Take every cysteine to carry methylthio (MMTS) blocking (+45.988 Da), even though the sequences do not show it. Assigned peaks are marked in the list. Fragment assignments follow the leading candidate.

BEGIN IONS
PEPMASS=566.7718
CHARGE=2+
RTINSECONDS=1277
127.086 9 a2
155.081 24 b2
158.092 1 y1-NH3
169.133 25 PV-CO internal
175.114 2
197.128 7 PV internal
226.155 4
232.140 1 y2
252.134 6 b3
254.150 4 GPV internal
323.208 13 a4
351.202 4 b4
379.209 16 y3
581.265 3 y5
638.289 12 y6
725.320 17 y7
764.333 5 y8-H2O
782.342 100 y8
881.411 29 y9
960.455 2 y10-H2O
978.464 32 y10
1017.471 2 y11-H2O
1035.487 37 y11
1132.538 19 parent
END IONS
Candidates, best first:
1) PGPVGSGSDFGR (0.99)
Modified residues: none; Chemical formula: C48H73N15O17; Bond coverage: 9 of 11; Order not shown by the fragments: S8-D9, G11-R12

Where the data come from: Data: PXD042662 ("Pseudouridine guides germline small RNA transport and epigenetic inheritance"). The analysed material came from Arabidopsis thaliana. The study asks whether pseudouridine marks inherited germline small RNAs in Arabidopsis and mouse. This proteomics part immunoprecipitates GFP-tagged NHP2, a cofactor of the pseudouridine synthase DKC1, from Arabidopsis plants and compares it with control immunoprecipitations from wild-type Col-0 plants to find interacting proteins such as Argonautes. Experimental condition: extract: anti-GFP immunoprecipitation. Digestion of the proteins employed trypsin. Acquisition instrument: Orbitrap Exploris 480.